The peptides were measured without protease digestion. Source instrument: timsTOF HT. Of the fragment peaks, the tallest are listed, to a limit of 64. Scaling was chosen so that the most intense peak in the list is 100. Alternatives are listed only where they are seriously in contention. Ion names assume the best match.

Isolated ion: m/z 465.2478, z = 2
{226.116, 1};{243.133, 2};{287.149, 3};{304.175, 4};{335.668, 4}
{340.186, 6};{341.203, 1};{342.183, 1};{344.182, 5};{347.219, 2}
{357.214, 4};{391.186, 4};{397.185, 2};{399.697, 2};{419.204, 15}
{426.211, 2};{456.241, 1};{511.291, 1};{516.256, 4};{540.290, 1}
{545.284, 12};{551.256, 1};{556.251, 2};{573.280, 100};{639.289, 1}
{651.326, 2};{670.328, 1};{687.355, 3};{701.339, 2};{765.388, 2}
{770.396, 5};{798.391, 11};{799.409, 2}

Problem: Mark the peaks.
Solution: y2-NH3+ = 243.133, b2-NH3+ = 287.149, b2+ = 304.175, b6++ = 335.668, y3-NH3+ = 340.186, y3+ = 357.214, b7-NH3++ = 391.186, b7++ = 399.697, b3+ = 419.204, int. RDPG = 426.211, p-H2O++ = 456.241, y5+ = 511.291, b4+ = 516.256, a5+ = 545.284, b5-NH3+ = 556.251, b5+ = 573.280, b6+ = 670.328, y7-NH3+ = 765.388, a7+ = 770.396, b7+ = 798.391

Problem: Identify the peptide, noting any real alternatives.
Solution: FRDPGPQL [very strong]

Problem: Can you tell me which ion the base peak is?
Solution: That peak, m/z 573.280, is b5+: the first 5 residues (FRDPG), charge 1+.

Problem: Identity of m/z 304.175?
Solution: The ion b2+ accounts for m/z 304.175: the first 2 residues (FR), charge 1+.

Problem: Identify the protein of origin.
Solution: Chromogranin-A (Chga, P26339), residues 395 to 402.

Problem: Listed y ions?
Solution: y3 and y5.